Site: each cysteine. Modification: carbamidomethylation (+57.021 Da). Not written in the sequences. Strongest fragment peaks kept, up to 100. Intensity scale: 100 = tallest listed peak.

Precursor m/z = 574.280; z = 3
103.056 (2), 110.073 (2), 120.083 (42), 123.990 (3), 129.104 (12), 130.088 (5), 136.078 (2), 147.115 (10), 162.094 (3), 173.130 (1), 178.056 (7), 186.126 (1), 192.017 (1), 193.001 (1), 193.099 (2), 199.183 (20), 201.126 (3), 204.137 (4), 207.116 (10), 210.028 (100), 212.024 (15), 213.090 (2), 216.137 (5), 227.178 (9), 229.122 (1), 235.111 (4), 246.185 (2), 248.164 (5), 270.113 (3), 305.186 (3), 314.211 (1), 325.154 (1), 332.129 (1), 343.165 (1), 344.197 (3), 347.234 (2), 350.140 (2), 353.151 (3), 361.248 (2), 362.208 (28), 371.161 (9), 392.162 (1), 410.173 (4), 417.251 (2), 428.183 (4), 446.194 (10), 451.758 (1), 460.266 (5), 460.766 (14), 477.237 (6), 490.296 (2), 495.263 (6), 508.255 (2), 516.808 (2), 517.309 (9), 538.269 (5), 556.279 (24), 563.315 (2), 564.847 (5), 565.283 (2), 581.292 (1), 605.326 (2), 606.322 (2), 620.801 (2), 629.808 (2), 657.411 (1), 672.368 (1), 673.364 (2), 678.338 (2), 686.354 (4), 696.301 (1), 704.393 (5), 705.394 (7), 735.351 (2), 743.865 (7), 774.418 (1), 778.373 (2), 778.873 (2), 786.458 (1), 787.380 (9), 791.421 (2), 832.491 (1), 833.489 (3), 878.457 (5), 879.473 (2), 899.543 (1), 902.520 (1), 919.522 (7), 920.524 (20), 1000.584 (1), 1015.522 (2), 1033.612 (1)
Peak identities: H immonium = 110.073, F immonium = 120.083, y1-H2O = 129.104, y1-NH3 = 130.088, y1 = 147.115, a2 = 207.116, b2 = 235.111, y2 = 246.185, b3-H2O = 332.129, y3 = 347.234, b3 = 350.140, y10-H2O^2 = 556.279, y5 = 563.315, y10^2 = 565.283, y11-H2O^2 = 620.801, y11^2 = 629.808, y6 = 678.338, y12^2 = 686.354, y13-NH3^2 = 735.351, y13^2 = 743.865, y14-H2O^2 = 778.373, y14-NH3^2 = 778.873, y14^2 = 787.380, y7 = 791.421, y8 = 878.457, y9 = 1015.522
Leading candidate: FSDIENHSLDSETVK (secure)
Modified residues: none
Elemental formula: C73H113N19O29
Matched intensity: 30%
Bond coverage: 13 of 14
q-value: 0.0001
Protein's organism: Carnobacterium divergens
Neutral mass: 1719.818 Da
Residues the ladder does not order: S11-E12
Likely co-fragmented peptide: LLSKVDELTK, charge 2, m/z 573.35; its peaks: b2 = 227.178, y2 = 248.164, b3 = 314.211, y3 = 361.248, y4 = 490.296, y5 = 605.326, y6 = 704.393, y7 = 832.491, y8 = 919.522

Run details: The digestion used trypsin. Instrument: Q Exactive HF-X; fragmentation: HCD.